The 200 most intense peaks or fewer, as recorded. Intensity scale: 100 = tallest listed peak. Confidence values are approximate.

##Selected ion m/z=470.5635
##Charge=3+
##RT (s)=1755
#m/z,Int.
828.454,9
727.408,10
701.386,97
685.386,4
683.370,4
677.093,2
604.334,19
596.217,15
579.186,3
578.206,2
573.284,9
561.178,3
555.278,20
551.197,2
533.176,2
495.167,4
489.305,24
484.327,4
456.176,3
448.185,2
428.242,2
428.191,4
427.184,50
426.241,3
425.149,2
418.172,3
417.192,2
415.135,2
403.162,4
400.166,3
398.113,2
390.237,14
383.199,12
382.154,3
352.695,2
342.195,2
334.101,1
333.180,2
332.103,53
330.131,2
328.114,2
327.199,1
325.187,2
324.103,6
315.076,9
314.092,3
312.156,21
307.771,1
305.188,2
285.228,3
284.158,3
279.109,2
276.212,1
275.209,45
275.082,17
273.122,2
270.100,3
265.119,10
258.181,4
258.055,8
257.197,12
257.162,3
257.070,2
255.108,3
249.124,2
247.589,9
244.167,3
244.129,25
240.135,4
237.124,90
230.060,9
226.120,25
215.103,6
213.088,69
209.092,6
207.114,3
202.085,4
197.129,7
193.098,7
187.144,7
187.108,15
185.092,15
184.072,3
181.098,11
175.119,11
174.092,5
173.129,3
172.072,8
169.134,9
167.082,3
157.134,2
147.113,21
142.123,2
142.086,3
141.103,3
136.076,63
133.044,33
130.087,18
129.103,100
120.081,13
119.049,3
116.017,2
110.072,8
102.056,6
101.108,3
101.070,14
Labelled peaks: 147.113 = y1 | 275.209 = y2 | 390.237 = y3 | 489.305 = y4 | 604.334 = y5 | 701.386 = y6 | 573.284 = y10++ | 265.119 = b2 | 425.149 = b3 | 596.217 = b5 | 129.103 = y1-H2O | 130.087 = y1-NH3 | 257.197 = y2-H2O | 258.181 = y2-NH3 | 187.108 = y3-NH3++ | 683.370 = y6-H2O | 342.195 = y6-H2O++ | 578.206 = b5-H2O | 579.186 = b5-NH3 | 237.124 = a2 | 312.156 = int. PDV | 330.131 = int. DVD | 332.103 = int. C(+57.02)NG | 427.184 = int. PDVD | 495.167 = int. YC(+57.02)NG | 555.278 = int. PDVDK | 101.108 = Imm-K | 133.044 = Imm-C(cam) | 136.076 = Imm-Y | 276.212 = y2 iso1 | 428.191 = int. PDVD iso1
Top hit: TYC(+57.02)NGLPDVDKK
Confidence: firm, 99%
Lower-ranked matches: none close
Monoisotopic mass: 1408.6657 Da; Precursor mass error: +2.1 ppm; Share of listed intensity explained: 62%; Bond coverage: 9 of 11; Neutral mass: 1408.669 Da; Order not shown by the fragments: T1-Y2, N4-G5

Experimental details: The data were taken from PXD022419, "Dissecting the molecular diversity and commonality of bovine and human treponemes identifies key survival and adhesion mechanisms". Sample conditions: material: cell pellet. Proteolytic enzyme: trypsin. Spectrometer: Q Exactive.